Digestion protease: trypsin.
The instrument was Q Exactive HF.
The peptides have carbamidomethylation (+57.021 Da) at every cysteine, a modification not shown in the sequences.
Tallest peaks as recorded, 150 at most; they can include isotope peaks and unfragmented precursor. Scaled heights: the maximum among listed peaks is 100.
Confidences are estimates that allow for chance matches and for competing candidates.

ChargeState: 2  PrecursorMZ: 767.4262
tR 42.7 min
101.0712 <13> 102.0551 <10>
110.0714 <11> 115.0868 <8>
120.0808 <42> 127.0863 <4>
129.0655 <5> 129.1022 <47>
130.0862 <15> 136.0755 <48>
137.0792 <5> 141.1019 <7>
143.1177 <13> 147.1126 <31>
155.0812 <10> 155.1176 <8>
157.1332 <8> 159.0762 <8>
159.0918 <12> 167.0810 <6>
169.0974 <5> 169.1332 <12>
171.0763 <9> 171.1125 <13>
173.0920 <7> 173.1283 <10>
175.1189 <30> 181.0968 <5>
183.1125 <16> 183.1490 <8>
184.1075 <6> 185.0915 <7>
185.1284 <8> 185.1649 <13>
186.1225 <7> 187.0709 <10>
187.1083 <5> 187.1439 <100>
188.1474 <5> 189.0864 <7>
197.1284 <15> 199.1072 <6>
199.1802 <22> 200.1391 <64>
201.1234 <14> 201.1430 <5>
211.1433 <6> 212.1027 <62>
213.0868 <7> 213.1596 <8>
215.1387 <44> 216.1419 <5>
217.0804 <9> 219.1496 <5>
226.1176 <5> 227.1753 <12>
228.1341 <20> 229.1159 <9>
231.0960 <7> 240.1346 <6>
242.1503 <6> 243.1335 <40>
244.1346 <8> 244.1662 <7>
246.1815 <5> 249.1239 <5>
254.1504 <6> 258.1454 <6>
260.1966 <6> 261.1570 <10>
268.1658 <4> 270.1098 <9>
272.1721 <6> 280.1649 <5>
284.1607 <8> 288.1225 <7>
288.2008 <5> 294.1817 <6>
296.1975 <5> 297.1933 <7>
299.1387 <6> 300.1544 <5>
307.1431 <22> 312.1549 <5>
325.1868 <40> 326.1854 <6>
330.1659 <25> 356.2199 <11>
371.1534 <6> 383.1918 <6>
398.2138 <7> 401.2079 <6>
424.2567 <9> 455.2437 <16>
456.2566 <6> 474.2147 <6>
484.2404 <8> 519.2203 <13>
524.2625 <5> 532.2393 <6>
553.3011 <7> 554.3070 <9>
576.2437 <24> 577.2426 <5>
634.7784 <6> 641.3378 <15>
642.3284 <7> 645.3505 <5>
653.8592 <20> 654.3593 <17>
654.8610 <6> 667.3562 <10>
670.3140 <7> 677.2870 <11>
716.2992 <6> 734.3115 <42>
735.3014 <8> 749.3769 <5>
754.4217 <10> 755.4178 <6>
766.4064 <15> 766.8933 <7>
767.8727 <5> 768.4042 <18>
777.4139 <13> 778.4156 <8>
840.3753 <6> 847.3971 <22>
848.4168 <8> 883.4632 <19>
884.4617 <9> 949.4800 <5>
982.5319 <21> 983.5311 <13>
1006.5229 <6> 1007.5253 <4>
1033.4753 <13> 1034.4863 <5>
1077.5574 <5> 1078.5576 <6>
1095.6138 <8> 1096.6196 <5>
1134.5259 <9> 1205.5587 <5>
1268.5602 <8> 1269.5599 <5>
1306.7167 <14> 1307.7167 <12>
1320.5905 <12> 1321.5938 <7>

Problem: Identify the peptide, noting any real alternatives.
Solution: NLPNIVELSVGHNK
Certainty: confident

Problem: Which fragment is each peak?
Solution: 102.0551 (immonium E), 110.0714 (immonium H), 129.1022 (y1-H2O), 130.0862 (y1-NH3), 147.1126 (y1), 200.1391 (a2), 201.1430 (a2+i), 228.1341 (b2), 261.1570 (y2), 297.1933 (a3), 312.1549 (internal ELS-H2O), 325.1868 (b3), 330.1659 (internal ELS), 398.2138 (y3), 424.2567 (internal PNIV), 553.3011 (internal PNIVE), 554.3070 (y5), 641.3378 (y6), 645.3505 (y12-NH3²⁺), 653.8592 (y12²⁺), 654.3593 (y12²⁺+i), 654.8610 (y12²⁺+2i), 754.4217 (y7), 883.4632 (y8), 884.4617 (y8+i), 982.5319 (y9), 983.5311 (y9+i), 1095.6138 (y10), 1096.6196 (y10+i), 1306.7167 (y12), 1307.7167 (y12+i)